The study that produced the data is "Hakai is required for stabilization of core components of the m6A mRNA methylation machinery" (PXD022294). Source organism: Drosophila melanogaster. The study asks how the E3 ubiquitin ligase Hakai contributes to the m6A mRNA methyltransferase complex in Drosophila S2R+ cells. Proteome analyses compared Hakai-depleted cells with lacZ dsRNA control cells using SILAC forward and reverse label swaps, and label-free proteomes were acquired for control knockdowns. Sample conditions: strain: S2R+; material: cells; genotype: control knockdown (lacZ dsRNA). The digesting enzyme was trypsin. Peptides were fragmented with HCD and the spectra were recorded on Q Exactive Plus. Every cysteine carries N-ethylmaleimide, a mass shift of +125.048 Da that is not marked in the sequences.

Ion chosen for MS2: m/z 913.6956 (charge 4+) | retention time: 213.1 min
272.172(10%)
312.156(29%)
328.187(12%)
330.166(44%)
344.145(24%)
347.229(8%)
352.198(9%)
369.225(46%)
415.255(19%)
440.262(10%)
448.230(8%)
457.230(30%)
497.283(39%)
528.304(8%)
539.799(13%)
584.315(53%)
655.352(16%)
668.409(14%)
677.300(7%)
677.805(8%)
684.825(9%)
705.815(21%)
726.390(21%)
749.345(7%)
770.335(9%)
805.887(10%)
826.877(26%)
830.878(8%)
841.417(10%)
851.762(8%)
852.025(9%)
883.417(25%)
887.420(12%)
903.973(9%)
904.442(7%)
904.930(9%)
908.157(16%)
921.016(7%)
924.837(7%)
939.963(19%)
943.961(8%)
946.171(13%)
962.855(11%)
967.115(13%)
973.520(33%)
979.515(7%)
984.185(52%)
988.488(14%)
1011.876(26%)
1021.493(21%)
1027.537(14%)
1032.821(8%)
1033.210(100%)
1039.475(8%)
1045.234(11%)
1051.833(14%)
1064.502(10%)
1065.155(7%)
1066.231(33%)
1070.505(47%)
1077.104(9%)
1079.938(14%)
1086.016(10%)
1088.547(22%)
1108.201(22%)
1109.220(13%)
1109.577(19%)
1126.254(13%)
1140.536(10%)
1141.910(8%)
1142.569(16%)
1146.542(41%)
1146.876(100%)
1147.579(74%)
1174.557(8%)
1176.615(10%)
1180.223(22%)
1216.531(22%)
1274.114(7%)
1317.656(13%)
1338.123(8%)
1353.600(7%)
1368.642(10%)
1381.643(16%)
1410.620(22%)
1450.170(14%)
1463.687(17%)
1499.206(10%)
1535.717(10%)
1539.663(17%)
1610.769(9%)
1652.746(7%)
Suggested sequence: LTDIGGPVHSEFDLEYLLLEGHCFDAASGAPPR
Match confidence: 0.90
Mods: only the fixed ones
Molecular formula: C164H243N41O52S
Theoretical neutral mass: 3650.7351 Da
Bond coverage: 26 of 32
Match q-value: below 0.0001
Observed mass: 3650.753 Da
Residues the ladder does not order: G5-V8, E11-D13, P32-R33
Fragment matches: {"y2 +PR": 272.172, "y3 +P": 369.225, "y4 +A": 440.262, "y5 +G": 497.283, "y6 +S": 584.315, "y7 +A": 655.352, "y8 +A": 726.390, "y9 +D": 841.417, "y10 +F": 988.488, "y11 +C": 1216.531, "y12 +H": 1353.600, "y12 2+": 677.300, "y13 +G": 1410.620, "y13 2+": 705.815, "y14 +E": 1539.663, "y14 2+": 770.335, "y15 +L": 1652.746, "y15 2+": 826.877, "y16 2+ +L": 883.417, "y17 2+ +L": 939.963, "y18 2+ +Y": 1021.493, "y19 2+ +E": 1086.016, "y23 2+": 1338.123, "y24 2+ +S": 1381.643, "y25 2+ +H": 1450.170, "y25 3+": 967.115, "y29 3+": 1070.505, "y30 3+ +I": 1108.201, "y31 3+ +D": 1146.542, "y32 3+ +T": 1180.223, "b3 +LTD": 330.166, "b13": 1368.642, "b13 2+": 684.825, "b15 +LE": 1610.769, "b15 2+": 805.887, "b16 2+ +Y": 887.420, "b17 2+ +L": 943.961, "b25 2+": 1463.687, "b26 2+ +A": 1499.206, "y3-NH3": 352.198, "b3-H2O": 312.156, "b11-H2O": 1088.547, "y12 2+ iso1": 677.805, "y31 3+ iso1": 1146.876}